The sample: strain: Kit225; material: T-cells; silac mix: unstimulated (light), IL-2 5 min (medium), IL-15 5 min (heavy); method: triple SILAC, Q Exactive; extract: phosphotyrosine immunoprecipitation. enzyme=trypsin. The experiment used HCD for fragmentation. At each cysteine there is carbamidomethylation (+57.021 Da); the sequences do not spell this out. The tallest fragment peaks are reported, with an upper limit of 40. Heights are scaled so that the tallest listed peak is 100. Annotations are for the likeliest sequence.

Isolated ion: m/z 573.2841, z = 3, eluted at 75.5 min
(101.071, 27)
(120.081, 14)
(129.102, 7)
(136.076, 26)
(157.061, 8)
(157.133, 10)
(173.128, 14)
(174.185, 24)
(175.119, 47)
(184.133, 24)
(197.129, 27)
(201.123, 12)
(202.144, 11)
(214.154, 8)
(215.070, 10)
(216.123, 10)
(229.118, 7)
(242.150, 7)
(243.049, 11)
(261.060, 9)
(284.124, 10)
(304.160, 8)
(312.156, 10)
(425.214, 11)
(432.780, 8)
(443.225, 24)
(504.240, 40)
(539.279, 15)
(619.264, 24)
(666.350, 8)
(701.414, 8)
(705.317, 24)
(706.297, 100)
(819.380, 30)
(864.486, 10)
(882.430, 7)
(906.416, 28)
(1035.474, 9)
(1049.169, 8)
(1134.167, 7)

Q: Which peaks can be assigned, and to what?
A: 175.12 y1 +R, 304.16 y2 +Q[Deamidated], 504.24 y4 +AE, 619.26 y5 +D, 706.30 y6 +S, 819.38 y7 +I, 906.42 y8 +S, 242.15 b2 +QI, 443.23 b4 +SN, 312.16 b3-NH3, 425.21 b4-H2O, 539.28 b5-NH3, 666.35 b6-H2O, 882.43 b8-NH3, 101.07 a1, 214.15 a2, 173.13 IS-CO internal, 201.12 IS internal

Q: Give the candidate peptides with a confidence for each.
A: QISNLQQSISDAEQ[Deamidated]R (0.99)

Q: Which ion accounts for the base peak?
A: m/z 706.297 is due to y6, that is, the last 6 residues (SDAEQR), charge 1+.

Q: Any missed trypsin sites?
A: There are none.